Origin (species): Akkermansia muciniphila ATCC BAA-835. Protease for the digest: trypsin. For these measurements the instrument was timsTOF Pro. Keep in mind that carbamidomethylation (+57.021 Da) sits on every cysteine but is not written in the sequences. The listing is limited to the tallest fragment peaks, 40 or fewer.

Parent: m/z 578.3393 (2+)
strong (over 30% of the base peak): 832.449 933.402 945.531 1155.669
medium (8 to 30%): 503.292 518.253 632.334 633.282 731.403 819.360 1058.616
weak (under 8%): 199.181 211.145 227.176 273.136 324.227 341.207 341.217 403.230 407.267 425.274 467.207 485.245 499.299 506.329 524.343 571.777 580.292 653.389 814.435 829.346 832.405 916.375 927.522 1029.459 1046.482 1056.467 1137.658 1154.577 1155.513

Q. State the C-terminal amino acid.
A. It is arginine (R).

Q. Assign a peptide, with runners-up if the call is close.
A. PLITVEQISR, 99%

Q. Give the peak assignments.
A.
int. LI-CO: 199.181
b2: 211.145
int. LI: 227.176
b3: 324.227
b4-H2O: 407.267
b4: 425.274
y4: 503.292
b5-H2O: 506.329
b5: 524.343
y5: 632.334
b6: 653.389
y6: 731.403
y7-H2O: 814.435
y7: 832.449
y8-H2O: 927.522
y8: 945.531
y9: 1058.616
parent: 1155.669